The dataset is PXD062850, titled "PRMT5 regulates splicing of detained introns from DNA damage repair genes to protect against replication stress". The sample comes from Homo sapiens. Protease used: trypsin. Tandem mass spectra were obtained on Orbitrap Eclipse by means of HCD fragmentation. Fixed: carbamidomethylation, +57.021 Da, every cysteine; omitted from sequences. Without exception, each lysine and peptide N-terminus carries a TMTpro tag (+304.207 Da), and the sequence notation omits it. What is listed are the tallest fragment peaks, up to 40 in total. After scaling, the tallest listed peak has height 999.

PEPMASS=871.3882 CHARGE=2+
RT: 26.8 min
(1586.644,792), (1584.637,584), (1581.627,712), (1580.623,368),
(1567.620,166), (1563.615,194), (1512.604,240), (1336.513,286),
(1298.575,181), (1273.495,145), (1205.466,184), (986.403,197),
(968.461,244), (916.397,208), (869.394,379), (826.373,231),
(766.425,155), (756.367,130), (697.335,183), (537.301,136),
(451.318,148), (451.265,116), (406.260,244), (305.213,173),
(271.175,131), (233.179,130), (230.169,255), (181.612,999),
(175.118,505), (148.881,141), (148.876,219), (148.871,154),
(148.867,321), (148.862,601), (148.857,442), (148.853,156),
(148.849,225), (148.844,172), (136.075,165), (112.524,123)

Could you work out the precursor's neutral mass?
1740.762 Da, obtained as 2 × (m/z − 1.00728).

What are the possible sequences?
TMCECMSSYLR (secure)

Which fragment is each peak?
immonium Y (136.08); y1 (175.12); y2-NH3 (271.18); cleaved tag (305.21); b1 (406.26); y3 (451.27); b2 (537.30); b3 (697.34); y6 (756.37); b4 (826.37); y7 (916.40); b5 (986.40); y9 (1205.47); b8-H2O (1273.50); y10 (1336.51)